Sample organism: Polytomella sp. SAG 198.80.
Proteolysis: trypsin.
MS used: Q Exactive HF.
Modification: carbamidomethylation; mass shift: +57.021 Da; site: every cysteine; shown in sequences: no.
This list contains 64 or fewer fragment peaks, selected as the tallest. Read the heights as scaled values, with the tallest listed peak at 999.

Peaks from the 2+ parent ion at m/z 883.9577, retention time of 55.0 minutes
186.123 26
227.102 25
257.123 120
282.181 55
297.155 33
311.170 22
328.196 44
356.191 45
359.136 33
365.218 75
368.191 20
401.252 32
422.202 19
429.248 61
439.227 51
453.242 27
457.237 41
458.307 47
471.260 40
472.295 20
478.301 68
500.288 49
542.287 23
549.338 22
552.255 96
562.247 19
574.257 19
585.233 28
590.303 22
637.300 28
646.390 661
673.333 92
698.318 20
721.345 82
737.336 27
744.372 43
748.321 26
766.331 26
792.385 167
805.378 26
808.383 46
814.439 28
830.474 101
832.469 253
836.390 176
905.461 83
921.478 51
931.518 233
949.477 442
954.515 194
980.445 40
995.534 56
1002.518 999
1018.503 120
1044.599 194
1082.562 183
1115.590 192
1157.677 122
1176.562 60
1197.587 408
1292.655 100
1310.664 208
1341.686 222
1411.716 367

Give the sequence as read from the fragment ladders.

Precursor: m/z 883.9577; charge: 2+; neutral mass: 1765.901 Da.

y ladder from the C-terminus, baseline water + proton = 19.018:
y(n) 365.218: +346.200 = a gap (residues unknown)
y(n) 478.301: +113.083 = L/I
y(n) 549.338: +71.037 = A
y(n) 646.390: +97.052 = P
y(n) 832.469: +186.079 = W
y(n) 995.534: +163.065 = Y
y(n) 1082.562: +87.028 = S
y(n) 1197.587: +115.025 = D
y(n) 1310.664: +113.077 = L/I
y(n) 1411.716: +101.052 = T
MH+ minus the last y ion: 355.19 = a gap (residues unknown)

b ions, from the N-terminus, starting at a proton (1.007):
b(n) 257.123: +256.116 = maybe Q + Q
b(n) 356.191: +99.068 = V
b(n) 457.237: +101.046 = T

Sequence with mass gaps: <gap 256.116>VTLDSYWPAL<gap 346.200>. L stands for leucine or isoleucine, which have the same mass.

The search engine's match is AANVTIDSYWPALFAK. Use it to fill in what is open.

256.116: AAN, 256.117 by calculation
346.200: FAK, 346.200 by calculation
The peptide's calculated mass is 1765.904 Da.

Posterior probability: 99%
Marked peaks: 257.123 = b3, 282.181 = internal-PAL, 328.196 = a4, 356.191 = b4, 365.218 = y3, 429.248 = internal-PALF, 439.227 = b5-H2O, 457.237 = b5, 478.301 = y4, 500.288 = internal-PALFA, 549.338 = y5, 646.390 = y6, 832.469 = y7, 995.534 = y8, 1082.562 = y9, 1197.587 = y10, 1292.655 = y11-H2O, 1310.664 = y11, 1411.716 = y12